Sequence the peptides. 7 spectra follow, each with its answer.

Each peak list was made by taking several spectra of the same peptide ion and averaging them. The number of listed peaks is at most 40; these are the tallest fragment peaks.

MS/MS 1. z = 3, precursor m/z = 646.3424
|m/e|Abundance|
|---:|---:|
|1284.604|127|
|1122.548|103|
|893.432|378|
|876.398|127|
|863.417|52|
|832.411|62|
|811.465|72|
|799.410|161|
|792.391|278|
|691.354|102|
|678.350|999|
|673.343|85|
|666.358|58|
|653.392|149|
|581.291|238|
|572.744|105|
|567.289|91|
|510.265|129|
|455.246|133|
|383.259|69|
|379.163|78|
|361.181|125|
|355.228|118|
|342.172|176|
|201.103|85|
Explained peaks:
  510.27 y4
  581.29 y5
  678.35 y6
  792.39 y7
  893.43 y8
  1284.60 y11
  342.17 b5
  455.25 b6
  653.39 b8
  876.40 y8-NH3
  355.23 internal AAIV
  383.26 internal AIVV
First choice: GAAAAIVVYDITNPASFTR 0.90
Explained intensity: 71% | Order not shown by the fragments: G1-A5, Y9-I11, S16-R19

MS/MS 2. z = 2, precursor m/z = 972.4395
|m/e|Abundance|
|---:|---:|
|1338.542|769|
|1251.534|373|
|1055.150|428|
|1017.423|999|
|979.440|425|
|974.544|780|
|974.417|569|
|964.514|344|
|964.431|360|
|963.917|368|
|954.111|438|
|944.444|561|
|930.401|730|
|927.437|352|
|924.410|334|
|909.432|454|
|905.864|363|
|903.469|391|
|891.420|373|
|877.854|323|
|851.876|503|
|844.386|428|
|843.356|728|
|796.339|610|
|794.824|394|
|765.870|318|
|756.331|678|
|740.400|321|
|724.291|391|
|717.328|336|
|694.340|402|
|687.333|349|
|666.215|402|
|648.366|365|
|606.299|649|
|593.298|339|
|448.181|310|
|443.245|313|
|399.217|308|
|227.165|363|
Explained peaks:
  756.33 y8
  843.36 y9
  930.40 y10
  1017.42 y11
  1251.53 y13
  1338.54 y14
  794.82 y16^2
  443.25 b4
  606.30 b5
  927.44 b8
  909.43 b8-H2O
  963.92 p-NH3^2
  964.43 p-NH3^2 13C
First choice: ELLSYSSFSSSSSSSSSSK 0.90
Explained intensity: 39% | Order not shown by the fragments: E1-L3, S7-F8, S12-K19

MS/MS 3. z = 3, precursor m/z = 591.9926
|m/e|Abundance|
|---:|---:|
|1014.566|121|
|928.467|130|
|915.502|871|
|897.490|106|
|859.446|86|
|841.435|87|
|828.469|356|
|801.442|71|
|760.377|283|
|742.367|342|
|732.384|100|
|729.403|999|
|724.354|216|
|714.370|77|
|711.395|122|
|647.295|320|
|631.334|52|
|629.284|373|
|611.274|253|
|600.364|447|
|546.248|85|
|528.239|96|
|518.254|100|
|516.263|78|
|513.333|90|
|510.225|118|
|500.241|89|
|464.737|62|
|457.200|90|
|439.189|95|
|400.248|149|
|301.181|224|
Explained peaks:
  301.18 y3
  400.25 y4
  513.33 y5
  600.36 y6
  729.40 y7
  828.47 y8
  915.50 y9
  1014.57 y10
  546.25 b5
  647.30 b6
  760.38 b7
  859.45 b8
  711.40 y7-H2O
  897.49 y9-H2O
  457.20 b4-H2O
  528.24 b5-H2O
  629.28 b6-H2O
  742.37 b7-H2O
  841.44 b8-H2O
  928.47 b9-H2O
  518.25 a5
  732.38 a7
  631.33 internal PFTATI
First choice: EPFTATIVSVESLVGPK 0.99
Explained intensity: 84% | Order not shown by the fragments: E1-A5, G15-K17

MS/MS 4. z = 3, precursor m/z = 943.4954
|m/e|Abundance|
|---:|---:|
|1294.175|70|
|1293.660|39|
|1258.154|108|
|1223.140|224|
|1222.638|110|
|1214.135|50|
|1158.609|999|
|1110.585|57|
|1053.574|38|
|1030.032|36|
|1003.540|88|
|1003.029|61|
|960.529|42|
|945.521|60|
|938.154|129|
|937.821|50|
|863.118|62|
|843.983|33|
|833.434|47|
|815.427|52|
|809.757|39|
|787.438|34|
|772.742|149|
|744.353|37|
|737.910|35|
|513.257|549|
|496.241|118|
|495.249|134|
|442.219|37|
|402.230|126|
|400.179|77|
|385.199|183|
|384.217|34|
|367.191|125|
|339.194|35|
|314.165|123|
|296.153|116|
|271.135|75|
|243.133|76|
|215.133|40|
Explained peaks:
  945.52 y18^2
  1003.03 y19^2
  1158.61 y22^2
  1222.64 y23^2
  1258.15 y24^2
  1293.66 y25^2
  243.13 b2
  314.17 b3
  385.20 b4
  513.26 b5
  1214.14 y23-NH3^2
  296.15 b3-H2O
  367.19 b4-H2O
  495.25 b5-H2O
  496.24 b5-NH3
  215.13 a2
  937.82 p-NH3^3
  271.14 internal AAQ
  384.22 internal LAAQ
  938.15 p-NH3^3 13C
  1003.54 y19^2 13C
  1223.14 y23^2 13C
  1294.18 y25^2 13C
First choice: ELAAQPDVDGFLVGGASLKPEFIDIIN 0.90
Explained intensity: 79% | Organism: Zea mays | Order not shown by the fragments: E1-L2, P6-V8, G10-N27

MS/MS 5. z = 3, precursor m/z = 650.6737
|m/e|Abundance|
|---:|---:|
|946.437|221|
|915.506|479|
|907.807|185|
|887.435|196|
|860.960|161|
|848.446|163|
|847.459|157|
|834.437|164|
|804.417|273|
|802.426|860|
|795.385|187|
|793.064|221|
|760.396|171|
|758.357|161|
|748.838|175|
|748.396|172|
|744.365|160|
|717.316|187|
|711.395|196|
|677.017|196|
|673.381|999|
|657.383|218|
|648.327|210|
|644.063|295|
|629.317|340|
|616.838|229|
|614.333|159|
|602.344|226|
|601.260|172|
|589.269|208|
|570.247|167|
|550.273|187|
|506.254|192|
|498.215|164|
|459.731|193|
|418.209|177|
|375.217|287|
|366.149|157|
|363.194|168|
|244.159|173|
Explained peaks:
  375.22 y3
  602.34 y5
  673.38 y6
  802.43 y7
  915.51 y8
  629.32 b6-H2O
  758.36 b7-H2O
  946.44 b9-H2O
First choice: EGLSFLETSALEAINVEK 0.90
Explained intensity: 37% | Order not shown by the fragments: E1-A10, I14-N15, V16-K18

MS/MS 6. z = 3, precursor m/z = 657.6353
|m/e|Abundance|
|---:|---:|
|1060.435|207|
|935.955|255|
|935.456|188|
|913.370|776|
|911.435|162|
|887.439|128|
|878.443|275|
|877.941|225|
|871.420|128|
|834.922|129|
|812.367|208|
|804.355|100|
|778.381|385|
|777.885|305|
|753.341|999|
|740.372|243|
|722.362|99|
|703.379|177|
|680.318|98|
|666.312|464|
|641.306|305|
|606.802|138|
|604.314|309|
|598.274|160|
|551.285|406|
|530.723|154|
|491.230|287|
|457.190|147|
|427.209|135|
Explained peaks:
  551.29 y5
  666.31 y6
  753.34 y7
  913.37 y8
  457.19 y8^2
  1060.44 y9
  530.72 y9^2
  598.27 b6
  812.37 b8
  911.44 b9
  680.32 b7-NH3
  427.21 internal PTVE
  641.31 internal PTVEVD
First choice: GNPTVEVDVFC(+57.02)SDGTFAR 0.90
Explained intensity: 56% | Organism: Zea mays | Order not shown by the fragments: G1-E6, V7-D8, G14-R18

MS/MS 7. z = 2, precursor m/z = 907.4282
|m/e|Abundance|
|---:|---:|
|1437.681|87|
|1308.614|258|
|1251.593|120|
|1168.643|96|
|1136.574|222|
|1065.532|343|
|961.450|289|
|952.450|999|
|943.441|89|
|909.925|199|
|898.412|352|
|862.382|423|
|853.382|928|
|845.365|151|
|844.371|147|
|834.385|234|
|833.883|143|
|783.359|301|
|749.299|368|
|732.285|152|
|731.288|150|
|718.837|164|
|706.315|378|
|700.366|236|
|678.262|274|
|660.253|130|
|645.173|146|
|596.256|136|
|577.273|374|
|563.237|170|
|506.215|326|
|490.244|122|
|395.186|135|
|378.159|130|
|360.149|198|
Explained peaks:
  490.24 y4
  577.27 y5
  706.32 y6
  853.38 y7
  952.45 y8
  1065.53 y9
  1136.57 y10
  1251.59 y11
  1308.61 y12
  718.84 y13^2
  783.36 y14^2
  833.88 y15^2
  378.16 b3
  506.22 b4
  563.24 b5
  678.26 b6
  749.30 b7
  862.38 b8
  961.45 b9
  360.15 b3-H2O
  660.25 b6-H2O
  731.29 b7-H2O
  844.37 b8-H2O
  943.44 b9-H2O
  834.39 a8
  898.41 p-H2O^2
  845.37 b8-H2O 13C
First choice: FTEQGDAIVFESEVDK 0.99
Explained intensity: 87% | Order not shown by the fragments: E13-K16

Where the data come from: This sample is of Zea mays origin. Precursor fragmentation: CID.